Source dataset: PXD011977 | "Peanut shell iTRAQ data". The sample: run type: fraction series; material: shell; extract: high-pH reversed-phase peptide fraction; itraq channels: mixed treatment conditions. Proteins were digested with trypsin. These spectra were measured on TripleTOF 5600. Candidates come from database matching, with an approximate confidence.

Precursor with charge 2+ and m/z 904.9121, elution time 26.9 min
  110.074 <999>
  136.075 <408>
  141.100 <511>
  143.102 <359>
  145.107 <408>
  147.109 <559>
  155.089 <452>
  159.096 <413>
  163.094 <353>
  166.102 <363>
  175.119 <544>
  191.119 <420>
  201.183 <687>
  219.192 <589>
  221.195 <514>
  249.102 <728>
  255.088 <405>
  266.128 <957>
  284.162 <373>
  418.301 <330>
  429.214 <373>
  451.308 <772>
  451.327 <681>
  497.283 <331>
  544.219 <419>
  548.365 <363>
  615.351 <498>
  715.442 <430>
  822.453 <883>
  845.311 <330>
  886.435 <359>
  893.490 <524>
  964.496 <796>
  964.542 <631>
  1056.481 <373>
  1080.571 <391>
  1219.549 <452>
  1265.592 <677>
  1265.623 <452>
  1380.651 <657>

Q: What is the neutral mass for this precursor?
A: Evaluating 2 × (m/z − 1.00728) gives 1807.810 Da.

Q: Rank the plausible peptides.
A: HQYDWDAATTANFLR
Probability correct: 99%
Lower-ranked matches: nothing close

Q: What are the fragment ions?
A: 175.12 = y1 | 822.45 = y7 | 893.49 = y8 | 1265.62 = y11 | 1380.65 = y12 | 266.13 = b2 | 544.22 = b4 | 845.31 = b6 | 249.10 = b2-NH3 | 110.07 = immonium H | 136.08 = immonium Y

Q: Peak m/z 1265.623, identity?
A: What appears at m/z 1265.623 is y11, namely the last 11 residues (WDAATTANFLR), charge 1+.

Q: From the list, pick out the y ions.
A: y1, y7, y8, y11 and y12.

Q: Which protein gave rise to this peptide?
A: Xylose isomerase (Ahy_B03g064806, A0A445A0D9), residues 306 to 320 (other genes whose proteins hold it: 4).

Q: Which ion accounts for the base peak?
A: Peak at m/z 110.074, assigned immonium H: the immonium ion of histidine.